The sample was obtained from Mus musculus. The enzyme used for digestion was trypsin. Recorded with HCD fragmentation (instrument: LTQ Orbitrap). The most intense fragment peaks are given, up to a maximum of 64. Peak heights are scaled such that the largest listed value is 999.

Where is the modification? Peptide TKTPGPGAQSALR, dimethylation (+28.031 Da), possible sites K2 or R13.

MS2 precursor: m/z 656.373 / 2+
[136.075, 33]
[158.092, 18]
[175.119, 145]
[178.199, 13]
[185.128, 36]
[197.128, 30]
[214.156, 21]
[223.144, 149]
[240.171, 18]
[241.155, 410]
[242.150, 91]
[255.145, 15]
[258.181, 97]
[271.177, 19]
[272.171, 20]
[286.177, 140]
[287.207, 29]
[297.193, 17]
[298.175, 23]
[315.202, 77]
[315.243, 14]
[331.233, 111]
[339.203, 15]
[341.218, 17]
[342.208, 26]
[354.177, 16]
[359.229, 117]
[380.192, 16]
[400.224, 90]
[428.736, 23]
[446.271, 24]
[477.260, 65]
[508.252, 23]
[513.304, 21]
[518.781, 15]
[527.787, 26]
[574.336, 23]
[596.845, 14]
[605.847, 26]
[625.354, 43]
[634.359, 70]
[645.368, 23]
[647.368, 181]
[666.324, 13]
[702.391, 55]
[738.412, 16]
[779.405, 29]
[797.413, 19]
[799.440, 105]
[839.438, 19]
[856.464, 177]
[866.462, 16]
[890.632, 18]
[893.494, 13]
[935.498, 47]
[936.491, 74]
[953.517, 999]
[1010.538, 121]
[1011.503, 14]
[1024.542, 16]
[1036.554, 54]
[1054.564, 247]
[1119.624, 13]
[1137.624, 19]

y1 at 175.119, y9 at 856.464 and y11 at 1054.564: consistent with K2, not with R13. K2 carries the modification: TK[Dimethyl]TPGPGAQSALR.

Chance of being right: 0.90
Interpreted peaks: 175.119 y1, 446.271 y4, 574.336 y5, 645.368 y6, 702.391 y7, 799.440 y8, 400.224 y8^2+, 856.464 y9, 428.736 y9^2+, 1054.564 y11, 527.787 y11^2+, 605.847 y12^2+, 258.181 b2, 359.229 b3, 513.304 b5, 738.412 b8, 477.260 b10^2+, 1024.542 b11, 1137.624 b12, 158.092 y1-NH3, 271.177 y2-NH3, 839.438 y9-NH3, 1036.554 y11-H2O, 518.781 y11-H2O^2+, 596.845 y12-H2O^2+, 240.171 b2-H2O, 241.155 b2-NH3, 341.218 b3-H2O, 935.498 b10-H2O, 1119.624 b12-H2O, 331.233 a3, 647.368 p-H2O^2+, 185.128 int. AL, 354.177 int. PGAQ, 380.192 int. PGPGA, 508.252 int. PGPGAQ